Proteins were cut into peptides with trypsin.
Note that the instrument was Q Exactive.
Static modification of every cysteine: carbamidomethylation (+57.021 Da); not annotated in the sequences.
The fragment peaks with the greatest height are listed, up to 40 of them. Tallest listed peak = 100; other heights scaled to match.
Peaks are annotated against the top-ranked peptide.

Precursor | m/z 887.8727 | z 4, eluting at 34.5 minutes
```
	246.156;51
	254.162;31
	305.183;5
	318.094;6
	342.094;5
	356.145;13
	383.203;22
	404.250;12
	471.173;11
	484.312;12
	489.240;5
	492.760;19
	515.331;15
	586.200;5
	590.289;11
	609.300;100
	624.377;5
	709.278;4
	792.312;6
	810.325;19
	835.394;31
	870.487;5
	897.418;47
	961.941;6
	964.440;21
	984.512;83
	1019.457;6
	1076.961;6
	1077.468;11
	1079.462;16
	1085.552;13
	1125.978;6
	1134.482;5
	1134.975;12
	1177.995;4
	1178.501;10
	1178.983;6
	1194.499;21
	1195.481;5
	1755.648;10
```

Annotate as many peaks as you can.
246.16 -> y2 +AR | 590.29 -> y6 | 984.51 -> y10 | 492.76 -> y10^2 | 1085.55 -> y11 +T | 897.42 -> y17^2 | 961.94 -> y18^2 +E | 1019.46 -> y19^2 +D | 1076.96 -> y20^2 +D | 1134.48 -> y21^2 +D | 1178.00 -> y22^2 +S | 254.16 -> b2 +RP | 383.20 -> b3 +E | 609.30 -> b5 +PE | 835.39 -> b7 +PE | 964.44 -> b8 +E | 1079.46 -> b9 +D | 1194.50 -> b10 +D | 1755.65 -> b15 | 1125.98 -> y21-17^2 | 318.09 -> int(DDS) | 356.15 -> int(EPE) | 471.17 -> int(PEED) | 586.20 -> int(PEEDD) | 709.28 -> int(PEESEH) | 1077.47 -> y20^2 M+1 | 1134.98 -> y21^2 M+1 | 1178.50 -> y22^2 M+1

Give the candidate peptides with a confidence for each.
  RPEPEPEEDDSDDDEPEESEHTPPSLSAADAR | 99%